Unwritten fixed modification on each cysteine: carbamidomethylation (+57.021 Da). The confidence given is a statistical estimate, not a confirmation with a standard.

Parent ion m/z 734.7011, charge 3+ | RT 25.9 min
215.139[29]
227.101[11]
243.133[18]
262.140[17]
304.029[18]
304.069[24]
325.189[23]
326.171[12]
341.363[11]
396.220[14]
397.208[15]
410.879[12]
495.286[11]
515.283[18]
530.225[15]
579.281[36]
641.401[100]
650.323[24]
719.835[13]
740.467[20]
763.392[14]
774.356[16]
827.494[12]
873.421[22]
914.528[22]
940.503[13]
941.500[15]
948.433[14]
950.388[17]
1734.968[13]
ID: KDETQATVENGDSSVPVQAVK
ID confidence: probable
Lower-ranked matches: n/a
Molecular formula: C91H152N26O37
Theoretical neutral mass: 2201.0812 Da
Precursor mass error: +0.1 ppm
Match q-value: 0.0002
From protein: Inner membrane complex protein 22 (TGME49_316340, A0A125YHU0)
Protein's organism: Toxoplasma gondii
Measured neutral mass: 2201.081 Da
Stretches of unproven order: K1-T7, E9-G11, P16-K21
Fragment assignments:
- b2-NH3, 227.101
- int(PVQ), 325.189
- int(PVQA), 396.220
- y10²⁺, 515.283
- y6, 641.401
- y7, 740.467
- b7, 774.356
- y8, 827.494
- b8, 873.421
- y9, 914.528

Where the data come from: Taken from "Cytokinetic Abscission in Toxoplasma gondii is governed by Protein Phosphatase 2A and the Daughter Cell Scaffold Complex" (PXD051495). The sample was prepared from Toxoplasma gondii. Digestion was done with trypsin. The instrument used was Q Exactive HF.